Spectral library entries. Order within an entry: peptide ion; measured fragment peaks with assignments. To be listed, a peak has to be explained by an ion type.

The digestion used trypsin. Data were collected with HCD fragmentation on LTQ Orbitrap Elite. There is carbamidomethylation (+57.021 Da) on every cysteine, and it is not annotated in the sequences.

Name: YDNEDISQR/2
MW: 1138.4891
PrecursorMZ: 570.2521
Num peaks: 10
136.075 100 imm(Y)
175.119 14 y1+
251.101 30 a2+
279.096 33 b2+
390.209 33 y3+
503.291 31 y4+
618.318 32 y5+
861.409 73 y7+
959.415 18 y8-NH3+
976.436 45 y8+
Conf.: 0.99

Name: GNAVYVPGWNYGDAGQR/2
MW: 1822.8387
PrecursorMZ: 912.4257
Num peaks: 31
136.075 3 imm(Y)
159.090 1 imm(W)
172.071 5 b2+
175.118 2 y1+
235.142 2 VY-CO internal
243.108 11 b3+
263.138 3 VY internal
314.180 3 a4+
325.149 5 b4-NH3+
334.174 2 AVY internal
342.176 7 b4+
431.235 10 y4+
477.245 3 a5+
488.212 7 b5-NH3+
505.240 8 b5+
576.311 2 a6+
587.281 3 b6-NH3+
603.289 3 y6+
604.308 3 b6+
610.774 6 y11++
618.269 1 PGWNY internal
660.309 2 y12++
766.343 2 y7+
880.392 4 y8+
1066.473 3 y9+
1123.498 4 y10+
1202.534 2 y11-H2O+
1203.515 4 y11-NH3+
1220.541 100 y11+
1319.610 12 y12+
1482.672 14 y13+
Conf.: 0.99

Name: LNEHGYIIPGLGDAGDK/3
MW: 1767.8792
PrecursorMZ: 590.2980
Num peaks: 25
127.086 2 PG-CO internal
129.101 10 y1-H2O+
130.085 3 y1-NH3+
136.075 15 imm(Y)
143.117 5 GL-CO internal
147.112 5 y1+
155.080 8 PG internal
171.112 4 GL internal
319.158 4 y3+
390.197 14 y4+
415.205 74 y9++
440.213 8 PGLGD internal
505.223 3 y5+
551.255 4 b5+
562.243 17 y6+
675.330 12 y7+
686.328 8 a6+
714.317 41 b6+
732.349 37 y8+
810.386 4 b7-NH3+
811.394 7 y9-H2O+
827.403 74 b7+
829.404 100 y9+
912.486 7 a8+
940.487 21 b8+
Conf.: 0.99

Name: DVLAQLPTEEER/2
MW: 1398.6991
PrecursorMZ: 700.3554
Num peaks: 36
157.133 2 LA-CO internal
175.119 4 y1+
185.129 3 LA internal
187.107 20 a2+
200.102 5 AQ internal
214.155 1 QL-CO internal
215.102 25 b2+
242.150 2 QL internal
304.160 4 y2+
312.191 3 LPT internal
313.186 13 LAQ internal
328.186 27 b3+
380.677 3 y6++
399.223 11 b4+
426.269 2 LAQL internal
428.215 1 y7-H2O++
433.203 2 y3+
437.220 1 y7++
492.244 2 y8-H2O++
527.281 6 b5+
562.245 1 y4+
612.373 1 a6+
640.366 5 b6+
663.296 2 y5+
742.332 2 y6-H2O+
743.322 2 y6-NH3+
760.345 100 y6+
855.421 2 y7-H2O+
856.409 2 y7-NH3+
873.429 37 y7+
983.480 3 y8-H2O+
984.464 9 y8-NH3+
1001.487 33 y8+
1055.502 1 y9-NH3+
1072.525 37 y9+
1185.612 9 y10+
Conf.: 0.99

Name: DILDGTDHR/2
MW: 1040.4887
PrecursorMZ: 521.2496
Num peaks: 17
175.117 8 y1+
201.123 100 a2+
229.118 40 b2+
293.139 5 y5++
312.177 41 y2+
342.203 3 b3+
350.652 6 y6++
398.190 4 y7-H2O++
407.195 29 y7++
427.205 4 y3+
528.250 4 y4+
567.258 3 y5-H2O+
585.272 40 y5+
682.285 4 y6-H2O+
683.279 4 y6-NH3+
700.298 67 y6+
813.383 63 y7+
Conf.: 0.99